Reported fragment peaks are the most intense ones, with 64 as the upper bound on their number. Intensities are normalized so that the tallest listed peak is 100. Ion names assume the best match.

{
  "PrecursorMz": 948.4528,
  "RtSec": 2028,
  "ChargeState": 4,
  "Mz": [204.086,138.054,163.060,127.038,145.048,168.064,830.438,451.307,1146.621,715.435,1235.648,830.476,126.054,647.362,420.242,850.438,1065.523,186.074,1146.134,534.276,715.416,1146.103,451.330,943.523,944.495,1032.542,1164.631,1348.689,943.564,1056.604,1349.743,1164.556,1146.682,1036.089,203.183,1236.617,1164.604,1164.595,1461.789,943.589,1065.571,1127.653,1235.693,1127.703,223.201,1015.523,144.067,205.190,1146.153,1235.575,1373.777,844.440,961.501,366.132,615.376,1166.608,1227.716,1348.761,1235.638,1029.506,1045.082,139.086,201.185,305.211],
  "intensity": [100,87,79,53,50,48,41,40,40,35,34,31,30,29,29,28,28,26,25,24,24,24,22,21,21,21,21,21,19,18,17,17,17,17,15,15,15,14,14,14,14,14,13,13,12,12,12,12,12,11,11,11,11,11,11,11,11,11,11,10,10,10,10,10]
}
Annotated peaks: none made
Putative peptide: no peptide assigned
Measured neutral mass: 3789.782 Da

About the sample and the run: The specimen is from Felis catus. Sample conditions: time: 7 days post-infection. Peptides were generated by digestion with trypsin. MS/MS acquired on TripleTOF 5600.